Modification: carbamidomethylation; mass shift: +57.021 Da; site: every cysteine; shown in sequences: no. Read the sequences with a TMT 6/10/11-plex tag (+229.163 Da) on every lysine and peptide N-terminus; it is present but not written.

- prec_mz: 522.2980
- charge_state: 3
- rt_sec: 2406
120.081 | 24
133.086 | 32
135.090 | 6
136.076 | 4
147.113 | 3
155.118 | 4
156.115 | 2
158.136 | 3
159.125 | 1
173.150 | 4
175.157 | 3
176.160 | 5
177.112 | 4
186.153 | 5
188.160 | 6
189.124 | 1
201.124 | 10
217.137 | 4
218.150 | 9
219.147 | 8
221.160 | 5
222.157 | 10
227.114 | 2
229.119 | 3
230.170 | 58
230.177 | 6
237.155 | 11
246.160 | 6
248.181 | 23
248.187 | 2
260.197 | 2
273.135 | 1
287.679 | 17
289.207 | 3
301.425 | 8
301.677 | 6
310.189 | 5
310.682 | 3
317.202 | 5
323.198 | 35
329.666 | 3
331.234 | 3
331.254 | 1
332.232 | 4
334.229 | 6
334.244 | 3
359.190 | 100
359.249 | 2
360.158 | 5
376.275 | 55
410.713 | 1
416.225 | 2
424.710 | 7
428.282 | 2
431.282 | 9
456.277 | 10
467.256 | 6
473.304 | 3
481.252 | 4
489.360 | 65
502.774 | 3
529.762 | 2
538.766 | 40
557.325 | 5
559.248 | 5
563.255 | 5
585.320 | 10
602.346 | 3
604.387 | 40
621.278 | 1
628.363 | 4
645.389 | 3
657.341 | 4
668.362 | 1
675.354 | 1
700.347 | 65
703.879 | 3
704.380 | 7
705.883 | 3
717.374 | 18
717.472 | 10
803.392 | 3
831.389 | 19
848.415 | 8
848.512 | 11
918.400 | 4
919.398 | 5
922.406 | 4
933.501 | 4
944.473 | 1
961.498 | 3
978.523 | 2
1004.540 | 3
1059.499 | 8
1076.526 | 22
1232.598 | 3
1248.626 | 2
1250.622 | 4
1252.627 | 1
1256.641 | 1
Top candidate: SREDMIDIK 99%
Mods: only the fixed ones
Chemical formula: C61[13C]8H119N15[15N]2O21S
Theoretical neutral mass: 1563.8696 Da
Intensity explained: 62%
Organism: Mus musculus
Observed mass: 1563.872 Da
Fragment ions: 359.19: b4²⁺; 489.36: y2; 700.35: b4-NH3; 230.17: intact tag; 376.28: y1; 604.39: y3; 538.77: b7²⁺; 1076.53: b7; 831.39: b5-NH3; 717.37: b4; 237.16: b2²⁺; 848.51: y5; 585.32: b3-NH3; 201.12: int. ID-CO; 717.47: y4; 456.28: b2-NH3; 848.42: b5; 1059.50: b7-NH3; 424.71: b5²⁺; 301.68: b3²⁺; 317.20: b1; 360.16: int. DMI; 933.50: a6; 481.25: b6²⁺; 961.50: b6; 602.35: b3; 473.30: b2; 229.12: int. ID; 289.21: a1; 359.25: y1-NH3; 529.76: b7-H2O²⁺; 944.47: b6-NH3

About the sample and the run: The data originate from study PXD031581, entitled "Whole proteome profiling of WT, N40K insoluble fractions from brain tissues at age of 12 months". This one is from Mus musculus. Conditions of this sample: run type: fraction series; material: hippocampus; time: 12 months of age; extract: RIPA-insoluble fraction (8 M urea, 2% SDS); tmt mix: wild type and N40K transgenic; fraction: 35. Peptides were generated by digestion with trypsin. Spectra were recorded on Q Exactive HF using HCD fragmentation.